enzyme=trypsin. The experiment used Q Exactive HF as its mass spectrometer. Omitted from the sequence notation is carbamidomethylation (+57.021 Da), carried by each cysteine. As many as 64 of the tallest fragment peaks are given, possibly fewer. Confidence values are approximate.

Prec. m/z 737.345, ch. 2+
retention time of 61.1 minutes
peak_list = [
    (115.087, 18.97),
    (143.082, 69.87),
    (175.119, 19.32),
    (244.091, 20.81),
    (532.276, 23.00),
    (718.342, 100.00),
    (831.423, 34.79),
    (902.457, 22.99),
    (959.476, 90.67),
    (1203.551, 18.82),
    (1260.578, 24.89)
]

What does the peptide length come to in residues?
15 residues.

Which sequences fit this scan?
AAAGDEGAIADLEDR
ID confidence: secure

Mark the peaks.
115.087,a(2)
143.082,b(2)
175.119,y(1)
244.091,int. AGD
532.276,y(4)
718.342,y(6)
831.423,y(7)
902.457,y(8)
959.476,y(9)
1203.551,y(11)
1260.578,y(12)

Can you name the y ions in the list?
y1, y4, y6, y7, y8, y9, y11 and y12.

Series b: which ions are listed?
b2.